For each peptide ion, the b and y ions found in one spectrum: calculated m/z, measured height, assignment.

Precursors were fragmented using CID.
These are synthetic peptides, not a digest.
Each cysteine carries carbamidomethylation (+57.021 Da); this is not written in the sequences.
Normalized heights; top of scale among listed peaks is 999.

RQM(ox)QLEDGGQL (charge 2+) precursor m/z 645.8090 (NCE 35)
[
260.160 | 27 y2
285.167 | 20 b2
317.182 | 14 y3
337.176 | 3 b5^2+
374.203 | 27 y4
401.697 | 6 b6^2+
432.202 | 42 b3
459.211 | 9 b7^2+
487.722 | 65 b8^2+
489.230 | 113 y5
516.232 | 135 b9^2+
560.261 | 74 b4
580.262 | 999 b10^2+
618.273 | 118 y6
673.345 | 202 b5
731.357 | 32 y7
802.388 | 316 b6
859.416 | 26 y8
917.415 | 144 b7
974.436 | 59 b8
1006.451 | 14 y9
1031.458 | 89 b9
1134.510 | 1 y10
1159.516 | 7 b10
]

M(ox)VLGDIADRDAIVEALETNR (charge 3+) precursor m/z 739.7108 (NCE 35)
[
247.111 | 50 b2
260.130 | 5 y4^2+
289.162 | 106 y2
316.672 | 4 y5^2+
352.190 | 6 y6^2+
360.195 | 63 b3
390.210 | 287 y3
416.712 | 17 y7^2+
417.217 | 17 b4
466.246 | 112 y8^2+
519.252 | 683 y4
522.788 | 36 y9^2+
532.244 | 39 b5
558.306 | 6 y10^2+
587.282 | 4 b11^2+
632.336 | 538 y5
643.824 | 599 b12^2+
645.328 | 169 b6
693.358 | 304 b13^2+
693.870 | 467 y12^2+
703.373 | 455 y6
716.365 | 24 b7
751.384 | 26 y13^2+
757.880 | 395 b14^2+
786.902 | 53 y14^2+
793.398 | 999 b15^2+
831.392 | 20 b8
832.416 | 508 y7
843.444 | 69 y15^2+
849.940 | 631 b16^2+
900.958 | 51 y16^2+
914.461 | 536 b17^2+
929.469 | 326 y17^2+
931.484 | 425 y8
987.493 | 164 b9
1035.545 | 27 y19^2+
1044.568 | 69 y9
1102.520 | 7 b10
1115.605 | 5 y10
1173.557 | 103 b11
1230.632 | 5 y11
1286.641 | 147 b12
1385.709 | 43 b13
1386.734 | 37 y12
1501.760 | 1 y13
1514.752 | 7 b14
1585.789 | 5 b15
]

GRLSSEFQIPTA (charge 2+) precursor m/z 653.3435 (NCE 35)
[
191.103 | 7 y2
214.130 | 2 b2
288.155 | 571 y3
327.214 | 2 b3
389.198 | 5 b7^2+
401.239 | 53 y4
414.246 | 5 b4
453.227 | 12 b8^2+
501.278 | 13 b5
509.769 | 58 b9^2+
529.298 | 21 y5
558.296 | 59 b10^2+
608.820 | 110 b11^2+
624.833 | 12 y11^2+
630.321 | 23 b6
676.366 | 22 y6
777.389 | 29 b7
805.409 | 5 y7
905.448 | 77 b8
1018.532 | 999 b9
1092.557 | 2 y10
]

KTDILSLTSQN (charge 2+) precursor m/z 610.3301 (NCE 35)
[
230.150 | 8 b2
261.119 | 98 y2
286.176 | 2 b5^2+
345.177 | 23 b3
348.151 | 220 y3
386.234 | 1 b7^2+
436.758 | 29 b8^2+
449.199 | 559 y4
458.261 | 278 b4
480.274 | 15 b9^2+
544.303 | 193 b10^2+
562.283 | 283 y5
571.345 | 999 b5
649.315 | 701 y6
658.377 | 304 b6
762.399 | 331 y7
771.461 | 916 b7
872.509 | 586 b8
875.483 | 30 y8
959.541 | 159 b9
990.510 | 19 y9
1087.599 | 427 b10
1091.558 | 7 y10
]

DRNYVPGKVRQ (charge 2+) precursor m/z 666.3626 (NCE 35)
[
272.135 | 25 b2
294.185 | 5 y5^2+
303.178 | 11 y2
342.711 | 4 y6^2+
373.185 | 5 b6^2+
386.178 | 21 b3
392.245 | 5 y7^2+
402.246 | 11 y3
465.743 | 4 b8^2+
515.277 | 38 b9^2+
530.341 | 26 y4
549.242 | 35 b4
587.362 | 47 y5
593.328 | 256 b10^2+
608.849 | 999 y10^2+
648.310 | 284 b5
684.415 | 203 y6
745.363 | 10 b6
783.484 | 58 y7
802.384 | 15 b7
930.479 | 34 b8
946.547 | 55 y8
1029.548 | 25 b9
1060.590 | 86 y9
1185.649 | 30 b10
1216.691 | 1 y10
]

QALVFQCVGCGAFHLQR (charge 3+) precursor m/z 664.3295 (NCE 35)
[
200.103 | 7 b2
277.164 | 23 y4^2+
303.178 | 18 y2
313.187 | 36 b3
350.698 | 13 y5^2+
386.217 | 11 y6^2+
412.255 | 22 b4
414.727 | 34 y7^2+
416.262 | 58 y3
494.743 | 26 y8^2+
523.253 | 62 y9^2+
553.320 | 55 y4
559.324 | 12 b5
572.788 | 27 y10^2+
652.803 | 184 y11^2+
687.382 | 6 b6
700.389 | 46 y5
716.832 | 260 y12^2+
771.426 | 18 y6
788.363 | 12 b14^2+
790.366 | 999 y13^2+
828.448 | 37 y7
839.901 | 233 y14^2+
847.413 | 12 b7
896.443 | 298 y15^2+
908.935 | 5 b16^2+
931.961 | 18 y16^2+
946.482 | 4 b8
988.478 | 14 y8
1003.503 | 5 b9
1045.500 | 34 y9
1144.568 | 7 y10
1163.534 | 2 b10
1291.592 | 1 b12
1304.599 | 1 y11
]